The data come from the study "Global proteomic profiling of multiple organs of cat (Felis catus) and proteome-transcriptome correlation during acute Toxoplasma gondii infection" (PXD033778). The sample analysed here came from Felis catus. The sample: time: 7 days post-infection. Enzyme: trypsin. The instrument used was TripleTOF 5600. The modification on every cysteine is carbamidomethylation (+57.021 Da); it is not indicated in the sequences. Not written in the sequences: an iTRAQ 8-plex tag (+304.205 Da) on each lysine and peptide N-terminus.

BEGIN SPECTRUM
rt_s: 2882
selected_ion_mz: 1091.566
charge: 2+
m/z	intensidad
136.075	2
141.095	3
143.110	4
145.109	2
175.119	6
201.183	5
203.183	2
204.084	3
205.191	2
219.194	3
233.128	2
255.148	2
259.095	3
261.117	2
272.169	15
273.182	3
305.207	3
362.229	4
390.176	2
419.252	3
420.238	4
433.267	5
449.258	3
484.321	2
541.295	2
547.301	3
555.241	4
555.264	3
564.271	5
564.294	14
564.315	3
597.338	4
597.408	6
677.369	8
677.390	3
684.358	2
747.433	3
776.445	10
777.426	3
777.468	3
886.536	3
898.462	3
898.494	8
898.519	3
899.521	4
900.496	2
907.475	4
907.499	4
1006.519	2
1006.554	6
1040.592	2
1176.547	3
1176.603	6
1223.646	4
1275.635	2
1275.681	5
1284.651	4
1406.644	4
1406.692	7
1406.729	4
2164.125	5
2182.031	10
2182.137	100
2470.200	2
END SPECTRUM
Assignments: imm Y at 136.075; y1 at 175.119; y2-NH3 at 255.148; y2 at 272.169; b1 at 362.229; b2 at 449.258; b3 at 564.294; y5 at 597.338; b4 at 677.369; y6 at 684.358; b5 at 776.445; y8 at 898.494; b6 at 907.475; b7 at 1006.554; y10 at 1176.603; y11 at 1275.635; b9 at 1284.651; y12 at 1406.692; precursor at 2182.137
Likeliest peptide: GSDLVMVYDTLSPVEPR [very high]
Modified residues: only the fixed ones | Molecular formula: C89[13C]7H156N23[15N]O31S | Calculated mass: 2181.1294 Da | Bonds covered: 12 of 16 | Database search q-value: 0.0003 | From protein: Suppressor of tumorigenicity 14 protein homolog (ST14, A0ABI7Y8N8) | Protein positions: 272-288 | Organism: Felis catus